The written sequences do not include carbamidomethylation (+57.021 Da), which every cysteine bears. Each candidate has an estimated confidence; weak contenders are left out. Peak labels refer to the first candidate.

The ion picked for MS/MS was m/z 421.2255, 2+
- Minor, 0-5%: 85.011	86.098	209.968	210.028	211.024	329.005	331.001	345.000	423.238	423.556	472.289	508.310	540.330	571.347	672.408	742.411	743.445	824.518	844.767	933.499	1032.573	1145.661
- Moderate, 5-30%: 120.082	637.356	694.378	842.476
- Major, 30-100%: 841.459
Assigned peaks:
508.310 y4
637.356 y5 +E
694.378 y6 +G
86.098 imm L/I
120.082 imm F
Rank 1: FGEFTLK
Posterior probability: 0.95
Molecular formula: C41H60N8O11
Mass error: -2.0 ppm
Backbone bonds with an ion: 3 of 6
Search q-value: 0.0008

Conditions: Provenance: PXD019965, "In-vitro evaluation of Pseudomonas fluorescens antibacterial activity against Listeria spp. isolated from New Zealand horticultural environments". Sampled organism(s): Pseudomonas fluorescens. Pseudomonas fluorescens isolates from an apple packhouse that inhibit Listeria on solid media were profiled by whole-cell lysate proteomics to compare secretion system proteins, especially the type VI secretion system, among strains. Four strains were analysed. Conditions of this sample: material: cells; medium: BHI broth; time: 24 h growth; extract: whole-cell lysate, tryptic digest. Digestion was done with trypsin. Run on TripleTOF 6600.